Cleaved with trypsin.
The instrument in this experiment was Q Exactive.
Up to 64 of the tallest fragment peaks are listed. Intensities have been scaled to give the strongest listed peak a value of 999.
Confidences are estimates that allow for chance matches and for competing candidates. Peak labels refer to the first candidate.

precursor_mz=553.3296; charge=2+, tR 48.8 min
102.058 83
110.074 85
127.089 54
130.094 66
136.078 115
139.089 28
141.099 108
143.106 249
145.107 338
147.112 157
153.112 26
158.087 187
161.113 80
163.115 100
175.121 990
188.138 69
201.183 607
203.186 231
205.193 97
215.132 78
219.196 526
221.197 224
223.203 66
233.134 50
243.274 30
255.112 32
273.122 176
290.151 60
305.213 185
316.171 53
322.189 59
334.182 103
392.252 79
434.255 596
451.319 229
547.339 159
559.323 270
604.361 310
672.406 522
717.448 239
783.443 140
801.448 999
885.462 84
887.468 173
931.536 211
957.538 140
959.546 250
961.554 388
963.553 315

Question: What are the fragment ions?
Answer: 175.121 -> y1, 434.255 -> b1, 672.406 -> y6, 604.361 -> b3, 559.323 -> y5, 717.448 -> b4, 931.536 -> b6, 305.213 -> cleaved tag, 273.122 -> y2-NH3, 547.339 -> b2, 290.151 -> y2

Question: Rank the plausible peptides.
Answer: (itraq8)-ELGLVDR
Assignment confidence: 98%

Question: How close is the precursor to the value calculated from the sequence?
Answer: Referenced to the computed m/z of 553.3296, the error is +0.1 ppm.

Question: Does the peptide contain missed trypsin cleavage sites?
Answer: Zero missed sites.

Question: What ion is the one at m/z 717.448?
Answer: m/z 717.448 is identified as b4, representing the first 4 residues (ELGL), charge 1+.

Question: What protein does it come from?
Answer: threonine synthase (Lalb_Chr14g0372641, A0A6A4PG20, Lupinus albus), residues 346 to 352 (not unique: other genes encoding it, 3).